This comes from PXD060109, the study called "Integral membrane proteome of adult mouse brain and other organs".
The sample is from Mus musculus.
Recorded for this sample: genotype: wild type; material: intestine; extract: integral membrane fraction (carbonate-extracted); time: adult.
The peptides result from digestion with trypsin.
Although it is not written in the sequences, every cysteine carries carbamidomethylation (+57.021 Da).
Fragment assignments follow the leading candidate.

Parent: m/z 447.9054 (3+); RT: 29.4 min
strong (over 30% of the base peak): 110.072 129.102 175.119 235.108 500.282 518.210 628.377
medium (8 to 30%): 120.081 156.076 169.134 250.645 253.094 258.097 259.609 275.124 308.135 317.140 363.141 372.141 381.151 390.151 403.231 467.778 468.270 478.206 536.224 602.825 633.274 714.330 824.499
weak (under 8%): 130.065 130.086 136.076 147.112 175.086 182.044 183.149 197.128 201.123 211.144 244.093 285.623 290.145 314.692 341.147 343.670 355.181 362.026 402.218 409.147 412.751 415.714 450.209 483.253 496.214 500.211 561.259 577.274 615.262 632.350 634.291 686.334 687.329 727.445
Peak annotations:
ion	m/z
y(1) +R	175.119
y(2) +D	290.145
y(3) +L	403.231
y(4) +P	500.282
y(4)^2	250.645
y(5) +K	628.377
y(5)^2	314.692
y(6) +V	727.445
y(7) +P	824.499
y(7)^2	412.751
y(10)^2 +HDQ	602.825
y(10)^3	402.218
b(2) +HH	275.124
b(3) +D	390.151
b(4) +Q	518.210
b(4)^2	259.609
b(5) +P	615.262
b(5)^2	308.135
b(6) +V	714.330
y(4)-NH3	483.253
y(8)-H2O^2	467.778
y(8)-NH3^2	468.270
b(3)-H2O	372.141
a(6)	686.334
PV-CO internal	169.134
PL-CO internal	183.149
PV internal	197.128
PL internal	211.144
DQ internal	244.093
HD internal	253.094
DQP internal	341.147
HDQ internal	381.151
HDQP internal	478.206
imm H	110.072
Putative peptide: HHDQPVKPLDR
Reliability: 0.99
Modifications: none | Monoisotopic mass: 1340.6949 Da | Precursor error: -0.4 ppm | Intensity explained: 62% | Termini: one end was not made by the enzyme | Residues whose order the peaks leave open: none